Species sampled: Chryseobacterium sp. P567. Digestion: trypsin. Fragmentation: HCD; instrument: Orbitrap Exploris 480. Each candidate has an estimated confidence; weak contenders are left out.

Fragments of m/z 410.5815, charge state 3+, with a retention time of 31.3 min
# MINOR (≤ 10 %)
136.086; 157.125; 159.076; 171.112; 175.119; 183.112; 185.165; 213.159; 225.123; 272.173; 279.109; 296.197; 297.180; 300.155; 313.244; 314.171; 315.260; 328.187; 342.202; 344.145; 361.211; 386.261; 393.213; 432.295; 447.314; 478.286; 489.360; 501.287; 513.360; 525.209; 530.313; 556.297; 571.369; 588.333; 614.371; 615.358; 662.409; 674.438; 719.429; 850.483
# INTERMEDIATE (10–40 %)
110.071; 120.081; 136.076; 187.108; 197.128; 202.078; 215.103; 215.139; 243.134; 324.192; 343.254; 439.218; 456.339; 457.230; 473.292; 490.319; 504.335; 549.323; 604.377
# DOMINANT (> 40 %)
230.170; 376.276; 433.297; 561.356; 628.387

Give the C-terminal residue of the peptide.
Lysine (K)

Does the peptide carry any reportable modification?
Yes, list a TMT 6/10/11-plex tag on K10.

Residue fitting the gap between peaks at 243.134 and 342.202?
Taking the difference yields 99.068, in agreement with valine (V), residue mass 99.068.

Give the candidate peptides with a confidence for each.
ELVDVLGAGK[+229.1629], confident

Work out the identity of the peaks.
| m/z | ion |
|---|---|
| 215.139 | a2 |
| 225.123 | b2-18 |
| 230.170 | whole tag |
| 243.134 | b2 |
| 314.171 | internal VDV |
| 324.192 | b3-18 |
| 328.187 | internal LVD |
| 342.202 | b3 |
| 376.276 | y1 |
| 433.297 | y2 |
| 439.218 | b4-18 |
| 457.230 | b4 |
| 504.335 | y3 |
| 556.297 | b5 |
| 561.356 | y4 |
| 674.438 | y5 |

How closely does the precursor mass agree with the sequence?
Calc. m/z 410.5816, error -0.3 ppm.